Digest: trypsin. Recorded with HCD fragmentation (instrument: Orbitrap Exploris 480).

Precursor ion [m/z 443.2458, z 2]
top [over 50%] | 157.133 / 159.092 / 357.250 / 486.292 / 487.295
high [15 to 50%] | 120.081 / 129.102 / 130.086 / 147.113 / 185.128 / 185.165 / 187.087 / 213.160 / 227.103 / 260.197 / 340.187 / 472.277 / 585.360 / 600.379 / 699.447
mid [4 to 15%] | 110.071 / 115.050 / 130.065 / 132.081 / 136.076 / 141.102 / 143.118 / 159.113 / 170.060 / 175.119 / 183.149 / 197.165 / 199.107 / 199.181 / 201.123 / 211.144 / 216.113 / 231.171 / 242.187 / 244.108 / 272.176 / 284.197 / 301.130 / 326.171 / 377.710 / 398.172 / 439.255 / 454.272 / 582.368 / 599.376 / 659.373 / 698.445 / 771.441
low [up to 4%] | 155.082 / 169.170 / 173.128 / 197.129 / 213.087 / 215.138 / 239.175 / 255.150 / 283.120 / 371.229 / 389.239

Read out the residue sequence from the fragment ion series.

Precursor neutral mass is 884.477 Da (m/z 443.2458, charge state 2+).

y-ion series, C-terminus onward, starting at 19.018 (water plus a proton):
y1 147.113: +128.095 = K
y2 260.197: +113.084 = L/I
y3 357.250: +97.053 = P
y4 472.277: +115.027 = D
y5 585.360: +113.083 = L/I
y6 771.441: +186.081 = W
From the end of the y ladder to the whole peptide (MH+): 114.04 = a mass that would fit N, or G + G

The b ions, taken from the N-terminus, build up from a proton (1.007):
b ion 115.050: +114.043 = a mass that would fit N, or G + G
b ion 301.130: +186.080 = W

Reading, N- to C-terminus: <gap 114.043>WLDPLK (unresolved stretches are given as masses). I and L are not distinguished.

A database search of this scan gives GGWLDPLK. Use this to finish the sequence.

GG accounts for the 114.043 gap (calc. 114.043).
Peptide mass: 884.476 Da (calculated).

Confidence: very strong, 99%
Fragment annotation:
115.050 b2
129.102 y1-H2O
130.086 y1-NH3
147.113 y1
159.092 imm(W)
242.187 y2-H2O
260.197 y2
283.120 b3-H2O
301.130 b3
326.171 internal LDP
357.250 y3
377.710 y6-NH3^2
439.255 internal LDPL
472.277 y4
585.360 y5
771.441 y6